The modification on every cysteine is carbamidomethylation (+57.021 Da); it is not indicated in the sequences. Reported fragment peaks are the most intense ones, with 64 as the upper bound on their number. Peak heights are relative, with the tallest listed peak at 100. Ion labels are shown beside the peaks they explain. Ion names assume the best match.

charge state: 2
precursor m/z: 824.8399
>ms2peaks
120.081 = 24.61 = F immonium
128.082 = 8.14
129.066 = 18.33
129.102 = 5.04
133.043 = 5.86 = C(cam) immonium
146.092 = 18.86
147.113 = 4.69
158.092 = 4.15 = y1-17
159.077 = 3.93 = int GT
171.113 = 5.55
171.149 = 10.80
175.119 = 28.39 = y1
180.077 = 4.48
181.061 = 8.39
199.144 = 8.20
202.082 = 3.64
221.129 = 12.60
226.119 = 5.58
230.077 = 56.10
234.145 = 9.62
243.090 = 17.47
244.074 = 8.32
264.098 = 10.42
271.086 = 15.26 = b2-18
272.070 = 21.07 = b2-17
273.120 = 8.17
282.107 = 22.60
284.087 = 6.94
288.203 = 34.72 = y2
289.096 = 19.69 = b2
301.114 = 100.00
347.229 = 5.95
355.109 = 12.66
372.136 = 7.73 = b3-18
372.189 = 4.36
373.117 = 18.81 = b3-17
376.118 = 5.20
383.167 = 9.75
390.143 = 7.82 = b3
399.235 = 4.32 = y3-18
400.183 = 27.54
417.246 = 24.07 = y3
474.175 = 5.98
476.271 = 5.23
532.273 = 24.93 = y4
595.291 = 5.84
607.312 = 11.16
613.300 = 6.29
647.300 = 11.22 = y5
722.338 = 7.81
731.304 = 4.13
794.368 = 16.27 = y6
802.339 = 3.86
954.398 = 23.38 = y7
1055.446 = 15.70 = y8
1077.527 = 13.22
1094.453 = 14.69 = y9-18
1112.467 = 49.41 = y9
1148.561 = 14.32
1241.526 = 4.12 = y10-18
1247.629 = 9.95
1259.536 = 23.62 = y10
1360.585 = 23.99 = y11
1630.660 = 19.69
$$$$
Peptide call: QCTFGTCFDDEIR
Reliability: 0.99
Alternatives: nothing close
Matched intensity: 45%; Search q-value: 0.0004

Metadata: Organisms in this study: Spodoptera frugiperda and Trichoplusia ni. Sample conditions: strain: Sf21; material: cells; extract: tryptic peptides, high pH reversed-phase prefractionated; method: MaxQuant Andromeda peak list, HCD FTMS. Protease: trypsin. Note that fragments of known charge are reported as if singly charged.